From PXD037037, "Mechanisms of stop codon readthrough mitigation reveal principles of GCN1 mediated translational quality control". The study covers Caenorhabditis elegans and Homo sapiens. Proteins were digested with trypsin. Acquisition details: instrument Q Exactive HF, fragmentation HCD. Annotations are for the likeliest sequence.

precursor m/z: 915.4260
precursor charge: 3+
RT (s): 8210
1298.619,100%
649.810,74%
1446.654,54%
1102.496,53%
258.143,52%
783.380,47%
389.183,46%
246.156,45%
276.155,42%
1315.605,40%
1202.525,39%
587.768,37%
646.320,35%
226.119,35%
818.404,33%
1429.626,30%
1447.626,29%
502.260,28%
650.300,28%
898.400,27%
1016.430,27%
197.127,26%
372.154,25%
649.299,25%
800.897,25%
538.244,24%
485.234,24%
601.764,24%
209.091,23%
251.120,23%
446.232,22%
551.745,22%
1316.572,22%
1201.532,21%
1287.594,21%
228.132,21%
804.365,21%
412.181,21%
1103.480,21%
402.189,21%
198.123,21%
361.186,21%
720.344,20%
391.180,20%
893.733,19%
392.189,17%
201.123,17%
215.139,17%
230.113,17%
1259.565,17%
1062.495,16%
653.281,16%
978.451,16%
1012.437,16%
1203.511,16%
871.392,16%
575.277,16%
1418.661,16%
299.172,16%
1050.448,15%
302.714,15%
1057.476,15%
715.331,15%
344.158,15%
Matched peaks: y2+ at 246.156, y4+ at 446.232, y5+ at 575.277, y6+ at 646.320, y7+ at 783.380, y7++ at 392.189, y8+ at 898.400, y10+ at 1102.496, y10++ at 551.745, y12+ at 1298.619, y12++ at 649.810, y13+ at 1429.626, y13++ at 715.331, b2+ at 228.132, b4+ at 485.234, b8+ at 1016.430, b9+ at 1202.525, b9++ at 601.764, b10+ at 1315.605, b11+ at 1446.654, y18-NH3++ at 1057.476, b10-H2O++ at 649.299, a11+ at 1418.661, int PV at 197.127
Peptide matches:
1) LNQEEMRDWIMPVGFDHAEAEAR [very high]
Mods: none | Monoisotopic mass: 2743.2483 Da | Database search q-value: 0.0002 | Neutral mass: 2743.256 Da | Order not shown by the fragments: L1-N2, Q3-E4, E5-D8, P12-V13, G14-F15, A20-E21, A22-R23